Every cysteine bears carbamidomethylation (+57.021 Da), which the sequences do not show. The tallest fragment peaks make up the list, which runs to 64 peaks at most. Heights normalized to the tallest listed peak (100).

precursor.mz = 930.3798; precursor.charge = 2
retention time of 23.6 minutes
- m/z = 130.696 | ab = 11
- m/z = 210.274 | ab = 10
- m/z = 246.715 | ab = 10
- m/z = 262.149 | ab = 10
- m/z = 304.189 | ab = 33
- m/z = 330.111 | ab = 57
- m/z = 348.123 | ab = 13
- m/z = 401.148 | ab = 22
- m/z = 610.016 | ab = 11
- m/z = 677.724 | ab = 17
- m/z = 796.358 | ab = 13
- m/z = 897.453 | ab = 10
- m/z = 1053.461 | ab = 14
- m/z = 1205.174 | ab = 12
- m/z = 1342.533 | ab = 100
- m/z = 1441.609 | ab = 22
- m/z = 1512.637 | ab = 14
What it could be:
1) EAM(+15.99)AVCEQEQDYQSR (prob. 90%)
Monoisotopic mass: 1858.7462 Da | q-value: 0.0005 | Species: Synechocystis sp. | Residues the ladder does not order: E1-M3, C6-E7, Q8-E9, Q10-Q13, S14-R15
Ion assignments: 262.149 = y2, 330.111 = b3-H2O, 348.123 = b3, 401.148 = b4-H2O, 796.358 = y6, 1053.461 = y8, 1342.533 = y10, 1441.609 = y11, 1512.637 = y12

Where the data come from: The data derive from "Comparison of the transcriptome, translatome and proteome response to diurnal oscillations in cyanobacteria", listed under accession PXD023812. The sample derives from Synechocystis sp. PCC 6803 substr. GT-I. The sample: strain: PCC 6803 substrain GT-I; material: cells; medium: BG-11; setting: turbidostat photobioreactor, artificial day-night light regime, 7% CO2. Digestion: trypsin. MS/MS on Q Exactive HF, fragmentation by HCD.